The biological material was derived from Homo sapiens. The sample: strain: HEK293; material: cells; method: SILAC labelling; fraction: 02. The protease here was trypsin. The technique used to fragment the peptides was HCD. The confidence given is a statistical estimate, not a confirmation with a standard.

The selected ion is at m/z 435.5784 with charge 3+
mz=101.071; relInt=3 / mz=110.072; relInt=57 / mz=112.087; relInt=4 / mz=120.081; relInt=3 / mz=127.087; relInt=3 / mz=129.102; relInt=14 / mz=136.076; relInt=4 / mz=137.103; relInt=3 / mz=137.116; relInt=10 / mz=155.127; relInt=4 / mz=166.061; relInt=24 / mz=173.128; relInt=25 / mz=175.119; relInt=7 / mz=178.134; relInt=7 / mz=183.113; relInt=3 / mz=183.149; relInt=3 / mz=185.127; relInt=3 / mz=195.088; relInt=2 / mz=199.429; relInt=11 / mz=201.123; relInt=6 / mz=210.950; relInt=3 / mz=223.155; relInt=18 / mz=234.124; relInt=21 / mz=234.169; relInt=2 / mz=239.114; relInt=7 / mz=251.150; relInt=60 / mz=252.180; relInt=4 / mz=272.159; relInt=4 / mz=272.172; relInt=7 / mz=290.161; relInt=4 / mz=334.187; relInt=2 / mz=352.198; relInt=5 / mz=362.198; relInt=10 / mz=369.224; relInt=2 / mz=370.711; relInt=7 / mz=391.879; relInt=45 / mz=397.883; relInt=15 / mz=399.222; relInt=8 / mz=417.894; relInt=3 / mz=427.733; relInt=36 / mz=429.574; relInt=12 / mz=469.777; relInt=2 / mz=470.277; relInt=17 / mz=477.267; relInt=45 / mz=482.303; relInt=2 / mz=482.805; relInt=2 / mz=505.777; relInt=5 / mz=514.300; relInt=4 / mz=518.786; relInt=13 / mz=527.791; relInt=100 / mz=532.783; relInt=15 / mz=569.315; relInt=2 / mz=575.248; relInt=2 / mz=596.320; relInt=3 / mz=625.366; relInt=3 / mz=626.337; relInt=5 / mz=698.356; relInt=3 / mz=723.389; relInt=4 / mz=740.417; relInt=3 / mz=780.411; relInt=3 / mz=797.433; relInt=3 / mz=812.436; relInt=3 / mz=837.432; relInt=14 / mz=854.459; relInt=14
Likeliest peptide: LHTVGGPGSARPR (99%)
Modifications: none | Precursor mass error: +1.9 ppm | Backbone bonds with an ion: 8 of 12 | Protein: Protein capicua homolog (CIC, Q96RK0) | Location: 1250-1262 | Measured neutral mass: 1303.713 Da | Order taken from the database: P7-R11
Matched peaks:
ion	m/z
immonium H	110.072
immonium R-NH3	112.087
TV-CO internal	173.128
y1	175.119
TV-H2O internal	183.113
TV internal	201.123
a2	223.155
HT internal	239.114
b2	251.150
y2	272.172
b3-H2O	334.187
b3	352.198
y7-NH3(2+)	362.198
y7(2+)	370.711
y12(3+)	397.883
y8(2+)	399.222
y9(2+)	427.733
prec-H2O(3+)	429.574
y10(2+)	477.267
y11-H2O(2+)	518.786
y11(2+)	527.791
y5-NH3	569.315
y12(2+)	596.320
y6-NH3	626.337
y7-NH3	723.389
y7	740.417
y8-NH3	780.411
y8	797.433
y9-NH3	837.432
y9	854.459